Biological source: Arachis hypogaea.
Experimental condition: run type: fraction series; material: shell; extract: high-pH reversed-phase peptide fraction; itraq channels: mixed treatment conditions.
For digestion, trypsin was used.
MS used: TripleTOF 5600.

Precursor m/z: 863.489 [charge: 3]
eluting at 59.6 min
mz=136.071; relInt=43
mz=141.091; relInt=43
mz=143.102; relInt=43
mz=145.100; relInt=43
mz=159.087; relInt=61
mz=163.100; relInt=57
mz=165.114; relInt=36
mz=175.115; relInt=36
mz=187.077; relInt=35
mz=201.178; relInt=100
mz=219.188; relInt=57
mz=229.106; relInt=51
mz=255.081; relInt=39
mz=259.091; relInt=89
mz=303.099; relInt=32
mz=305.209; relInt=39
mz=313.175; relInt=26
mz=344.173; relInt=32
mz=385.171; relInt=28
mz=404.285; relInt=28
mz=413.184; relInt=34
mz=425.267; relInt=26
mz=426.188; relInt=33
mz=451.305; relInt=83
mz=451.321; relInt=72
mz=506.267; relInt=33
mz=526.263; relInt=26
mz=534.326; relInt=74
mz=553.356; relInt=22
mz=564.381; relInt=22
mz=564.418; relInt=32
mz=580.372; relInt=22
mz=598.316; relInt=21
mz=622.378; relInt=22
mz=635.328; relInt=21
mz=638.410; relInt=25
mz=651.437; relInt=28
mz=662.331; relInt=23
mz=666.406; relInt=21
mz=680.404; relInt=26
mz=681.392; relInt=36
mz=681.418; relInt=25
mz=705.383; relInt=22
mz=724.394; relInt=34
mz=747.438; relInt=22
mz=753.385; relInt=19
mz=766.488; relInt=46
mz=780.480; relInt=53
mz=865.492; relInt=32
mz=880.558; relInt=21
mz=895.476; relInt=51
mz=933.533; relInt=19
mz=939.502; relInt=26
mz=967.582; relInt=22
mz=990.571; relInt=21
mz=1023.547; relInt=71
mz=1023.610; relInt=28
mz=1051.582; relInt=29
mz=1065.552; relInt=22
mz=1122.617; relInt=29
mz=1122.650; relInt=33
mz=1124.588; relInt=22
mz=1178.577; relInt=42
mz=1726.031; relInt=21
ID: (itraq8)-TQFVDQVMDLVELDSLK(itraq8)
Estimated confidence: 90%
Alternatives: none close
Modifications: an iTRAQ 8-plex tag on the N-terminus and an iTRAQ 8-plex tag on K17 | Monoisotopic mass: 2587.4029 Da | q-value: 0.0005 | Observed mass: 2587.445 Da
Fragment ions: 451.321 y1+, 534.326 b2+, 651.437 y3+, 681.392 b3+, 1023.547 b6+, 1122.617 b7+